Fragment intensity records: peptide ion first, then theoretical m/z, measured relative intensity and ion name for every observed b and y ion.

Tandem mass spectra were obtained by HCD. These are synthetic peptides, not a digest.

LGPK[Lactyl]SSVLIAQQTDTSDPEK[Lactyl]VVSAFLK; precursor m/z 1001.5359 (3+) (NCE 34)
[147.113, 14] <y1>, [171.113, 3] <b2>, [260.197, 16] <y2>,
[268.166, 3] <b3>, [407.265, 20] <y3>, [427.753, 7] <b8²⁺>,
[468.282, 17] <b4>, [478.302, 10] <y4>, [482.297, 4] <y8²⁺>,
[484.295, 10] <b9²⁺>, [519.813, 3] <b10²⁺>, [555.314, 8] <b5>,
[565.334, 42] <y5>, [595.345, 30] <y10²⁺>, [642.346, 8] <b6>,
[647.872, 4] <b12²⁺>, [664.403, 38] <y6>, [698.396, 3] <b13²⁺>,
[741.414, 33] <b7>, [763.471, 25] <y7>, [854.498, 45] <b8>,
[963.587, 16] <y8>, [967.582, 22] <b9>, [1038.619, 12] <b10>,
[1092.630, 9] <y9>, [1166.678, 7] <b11>, [1189.683, 100] <y10>,
[1294.737, 3] <b12>, [1304.710, 27] <y11>, [1391.742, 24] <y12>,
[1492.789, 15] <y13>, [1607.816, 17] <y14>, [1708.864, 15] <y15>,
[1836.923, 3] <y16>

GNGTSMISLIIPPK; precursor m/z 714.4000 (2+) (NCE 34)
[147.113, 4] <y1>, [172.072, 7] <b2>, [229.093, 4] <b3>,
[244.166, 20] <y2>, [330.141, 1] <b4>, [341.218, 100] <y3>,
[417.173, 1] <b5>, [454.302, 8] <y4>, [567.386, 2] <y5>,
[680.471, 2] <y6>, [748.329, 1] <b8>, [767.503, 11] <y7>,
[861.413, 1] <b9>, [880.587, 9] <y8>, [974.498, 1] <b10>,
[1011.627, 5] <y9>, [1098.659, 8] <y10>, [1199.707, 1] <y11>,
[1256.728, 2] <y12>

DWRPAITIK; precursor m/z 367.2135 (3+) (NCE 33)
[147.113, 100] <y1>, [181.126, 3] <y3²⁺>, [229.611, 8] <b3²⁺>,
[260.197, 31] <y2>, [278.137, 3] <b4²⁺>, [302.114, 8] <b2>,
[321.713, 6] <y6²⁺>, [361.245, 43] <y3>, [399.763, 33] <y7²⁺>,
[458.215, 51] <b3>, [474.329, 14] <y4>, [492.803, 6] <y8²⁺>,
[545.366, 11] <y5>, [555.267, 3] <b4>, [626.305, 35] <b5>,
[642.419, 7] <y6>, [739.389, 6] <b6>, [840.436, 2] <b7>

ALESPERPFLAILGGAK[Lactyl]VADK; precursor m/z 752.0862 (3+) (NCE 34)
[147.113, 7] <y1>, [185.128, 31] <b2>, [262.140, 11] <y2>,
[314.171, 7] <b3>, [333.177, 21] <y3>, [352.203, 1] <y6²⁺>,
[401.203, 4] <b4>, [409.224, 1] <y8²⁺>, [432.245, 18] <y4>,
[440.730, 2] <b8²⁺>, [465.766, 4] <y9²⁺>, [514.264, 5] <b9²⁺>,
[570.806, 10] <b10²⁺>, [606.325, 18] <b11²⁺>, [632.361, 11] <y5>,
[662.867, 2] <b12²⁺>, [703.398, 7] <y6>, [760.420, 26] <y7>,
[783.400, 5] <b7>, [817.441, 100] <y8>, [927.528, 11] <y17²⁺>,
[930.525, 39] <y9>, [971.044, 13] <y18²⁺>, [1027.521, 19] <b9>,
[1035.565, 10] <y19²⁺>, [1043.609, 7] <y10>, [1114.647, 6] <y11>,
[1140.605, 16] <b10>, [1211.642, 68] <b11>, [1324.726, 28] <b12>,
[1437.810, 2] <b13>, [1471.852, 1] <y14>, [1494.832, 1] <b14>,
[1622.890, 1] <b16>

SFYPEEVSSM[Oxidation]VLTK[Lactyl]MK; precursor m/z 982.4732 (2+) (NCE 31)
[147.113, 35] <y1>, [235.108, 100] <b2>, [278.153, 48] <y2>,
[398.171, 10] <b3>, [478.269, 44] <y3>, [495.224, 30] <b4>,
[579.317, 36] <y4>, [692.401, 32] <y5>, [735.365, 16] <y12²⁺>,
[783.891, 25] <y13²⁺>, [791.470, 21] <y6>, [852.377, 16] <b7>,
[865.423, 4] <y14²⁺>, [938.957, 6] <y15²⁺>, [939.409, 5] <b8>,
[1025.537, 29] <y8>, [1112.569, 45] <y9>, [1211.637, 26] <y10>,
[1340.680, 8] <y11>, [1469.723, 12] <y12>, [1729.839, 2] <y14>

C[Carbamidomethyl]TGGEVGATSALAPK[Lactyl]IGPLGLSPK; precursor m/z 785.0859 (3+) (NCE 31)
[147.113, 8] <y1>, [244.166, 24] <y2>, [319.107, 11] <b3>,
[331.198, 15] <y3>, [356.224, 5] <y7²⁺>, [376.129, 4] <b4>,
[441.276, 1] <y9²⁺>, [444.282, 3] <y4>, [501.303, 8] <y5>,
[541.334, 4] <y10²⁺>, [589.861, 82] <y11²⁺>, [614.387, 1] <y6>,
[625.379, 5] <y12²⁺>, [661.261, 15] <b7>, [711.440, 17] <y7>,
[717.440, 1] <y14²⁺>, [768.461, 49] <y8>, [821.909, 1] <b17²⁺>,
[870.435, 1] <b18²⁺>, [881.545, 29] <y9>, [920.378, 1] <b10>,
[1046.586, 4] <y22²⁺>, [1081.662, 8] <y10>, [1104.499, 4] <b12>,
[1178.714, 100] <y11>, [1249.751, 9] <y12>, [1362.836, 5] <y13>,
[1433.873, 1] <y14>

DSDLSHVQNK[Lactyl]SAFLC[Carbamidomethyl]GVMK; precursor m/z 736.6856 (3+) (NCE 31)
[147.113, 63] <y1>, [203.066, 55] <b2>, [278.153, 85] <y2>,
[318.093, 64] <b3>, [328.138, 1] <b6²⁺>, [377.222, 16] <y3>,
[377.672, 1] <b7²⁺>, [431.177, 7] <b4>, [434.243, 72] <y4>,
[441.701, 1] <b8²⁺>, [498.723, 2] <b9²⁺>, [518.209, 9] <b5>,
[594.274, 2] <y5>, [598.781, 100] <b10²⁺>, [642.297, 22] <b11²⁺>,
[655.268, 44] <b6>, [677.815, 1] <b12²⁺>, [751.350, 6] <b13²⁺>,
[754.337, 70] <b7>, [807.892, 1] <b14²⁺>, [845.924, 1] <y14²⁺>,
[854.426, 2] <y7>, [882.395, 74] <b8>, [916.418, 2] <b16²⁺>,
[996.438, 77] <b9>, [1012.495, 3] <y9>, [1196.554, 13] <b10>,
[1283.586, 9] <b11>, [1354.623, 8] <b12>, [1501.692, 5] <b13>,
[1614.776, 1] <b14>

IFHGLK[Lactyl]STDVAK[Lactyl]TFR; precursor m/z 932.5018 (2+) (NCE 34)
[175.119, 10] <y1>, [261.160, 1] <b2>, [322.187, 4] <y2>,
[398.219, 41] <b3>, [423.235, 7] <y3>, [455.240, 24] <b4>,
[536.277, 1] <b9²⁺>, [568.324, 13] <b5>, [621.330, 1] <b11²⁺>,
[623.351, 5] <y4>, [648.843, 1] <y10²⁺>, [694.388, 10] <y5>,
[733.896, 1] <y12²⁺>, [768.440, 9] <b6>, [793.457, 32] <y6>,
[802.426, 59] <y13²⁺>, [845.446, 1] <b14²⁺>, [855.472, 2] <b7>,
[875.960, 7] <y14²⁺>, [908.484, 9] <y7>, [956.520, 1] <b8>,
[1009.531, 18] <y8>, [1071.547, 4] <b9>, [1096.563, 63] <y9>,
[1170.615, 2] <b10>, [1241.652, 2] <b11>, [1296.679, 53] <y10>,
[1409.763, 28] <y11>, [1441.769, 1] <b12>, [1466.785, 100] <y12>,
[1542.816, 1] <b13>, [1603.844, 8] <y13>, [1750.912, 1] <y14>

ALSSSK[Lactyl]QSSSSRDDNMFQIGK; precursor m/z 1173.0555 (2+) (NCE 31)
[147.113, 9] <y1>, [185.128, 13] <b2>, [204.134, 59] <y2>,
[272.160, 17] <b3>, [317.218, 100] <y3>, [445.277, 40] <y4>,
[592.345, 53] <y5>, [646.341, 4] <b6>, [723.386, 20] <y6>,
[774.399, 18] <b7>, [811.866, 6] <b15²⁺>, [837.429, 42] <y7>,
[850.389, 7] <y15²⁺>, [877.386, 5] <b16²⁺>, [948.463, 1] <b9>,
[950.447, 14] <y16²⁺>, [952.456, 1] <y8>, [993.963, 14] <y17²⁺>,
[1014.950, 34] <b18²⁺>, [1067.483, 5] <y9>, [1080.995, 38] <y19²⁺>,
[1278.628, 8] <b12>, [1393.655, 4] <b13>, [1397.648, 4] <y12>,
[1484.680, 11] <y13>, [1508.682, 10] <b14>, [1571.712, 15] <y14>,
[1753.766, 18] <b16>, [1900.834, 14] <b17>

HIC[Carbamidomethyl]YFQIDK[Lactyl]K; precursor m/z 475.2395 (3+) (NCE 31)
[147.113, 32] <y1>, [251.150, 45] <b2>, [288.174, 9] <y4²⁺>,
[347.229, 100] <y2>, [411.181, 2] <b3>, [425.737, 1] <y6²⁺>,
[462.256, 60] <y3>, [481.731, 1] <b7²⁺>, [574.244, 1] <b4>,
[575.340, 75] <y4>, [639.303, 1] <b9²⁺>, [703.398, 25] <y5>,
[849.371, 1] <b6>, [850.467, 5] <y6>

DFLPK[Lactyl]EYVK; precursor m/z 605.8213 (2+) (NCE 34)
[147.113, 12] <y1>, [246.181, 2] <y2>, [263.103, 60] <b2>,
[376.187, 2] <b3>, [409.245, 6] <y3>, [418.232, 44] <y6²⁺>,
[474.774, 5] <y7²⁺>, [538.287, 9] <y4>, [738.403, 10] <y5>,
[835.456, 100] <y6>, [948.540, 15] <y7>